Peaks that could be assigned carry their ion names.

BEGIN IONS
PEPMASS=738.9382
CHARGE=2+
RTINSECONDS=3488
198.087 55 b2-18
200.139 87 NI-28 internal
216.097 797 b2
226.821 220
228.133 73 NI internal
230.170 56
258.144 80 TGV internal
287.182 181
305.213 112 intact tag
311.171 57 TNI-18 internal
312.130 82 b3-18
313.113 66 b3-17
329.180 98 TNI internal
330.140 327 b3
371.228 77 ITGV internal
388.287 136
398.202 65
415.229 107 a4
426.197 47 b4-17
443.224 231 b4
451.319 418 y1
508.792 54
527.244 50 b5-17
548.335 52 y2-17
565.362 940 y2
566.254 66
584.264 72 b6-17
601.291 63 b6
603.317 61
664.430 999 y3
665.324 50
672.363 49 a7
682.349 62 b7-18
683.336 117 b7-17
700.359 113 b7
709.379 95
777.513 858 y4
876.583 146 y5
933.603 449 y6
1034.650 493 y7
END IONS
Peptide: NTNITGVIVNK(+304.21)
Conf.: 99%
Runners-up: n/a
Precursor mass error: -0.9 ppm
Backbone bonds with an ion: 9 of 10
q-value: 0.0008
Observed mass: 1475.862 Da

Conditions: Protease: trypsin. Mass spectrometer used: Orbitrap Fusion Lumos.